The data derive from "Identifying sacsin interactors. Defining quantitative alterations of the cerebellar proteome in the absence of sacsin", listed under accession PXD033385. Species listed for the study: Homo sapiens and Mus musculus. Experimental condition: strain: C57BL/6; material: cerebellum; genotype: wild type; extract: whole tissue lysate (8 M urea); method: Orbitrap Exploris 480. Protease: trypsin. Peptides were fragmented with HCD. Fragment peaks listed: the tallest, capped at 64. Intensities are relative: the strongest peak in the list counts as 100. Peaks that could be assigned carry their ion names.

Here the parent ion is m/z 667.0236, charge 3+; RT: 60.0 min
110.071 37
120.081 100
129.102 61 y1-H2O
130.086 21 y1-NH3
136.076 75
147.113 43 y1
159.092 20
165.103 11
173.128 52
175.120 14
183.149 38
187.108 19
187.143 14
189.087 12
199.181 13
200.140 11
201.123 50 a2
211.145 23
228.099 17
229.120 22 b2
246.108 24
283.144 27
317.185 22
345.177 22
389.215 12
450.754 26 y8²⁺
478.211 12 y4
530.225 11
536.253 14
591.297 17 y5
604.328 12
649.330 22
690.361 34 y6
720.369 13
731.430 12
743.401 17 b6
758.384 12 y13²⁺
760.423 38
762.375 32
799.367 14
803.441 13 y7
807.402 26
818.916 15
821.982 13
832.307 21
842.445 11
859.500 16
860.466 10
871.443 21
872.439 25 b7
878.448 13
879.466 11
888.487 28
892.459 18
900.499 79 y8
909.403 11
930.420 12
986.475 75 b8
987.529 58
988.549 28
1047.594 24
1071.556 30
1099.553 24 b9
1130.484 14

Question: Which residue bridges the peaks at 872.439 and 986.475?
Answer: The interval measures 114.036 and matches asparagine (N), residue mass 114.043.

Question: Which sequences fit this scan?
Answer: DLVRVC[Carbamidomethyl]ENIPIVLC[Carbamidomethyl]GNK (90%)

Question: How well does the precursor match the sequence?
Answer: Taking 667.0203 as the calculated m/z, the error equals +5.0 ppm.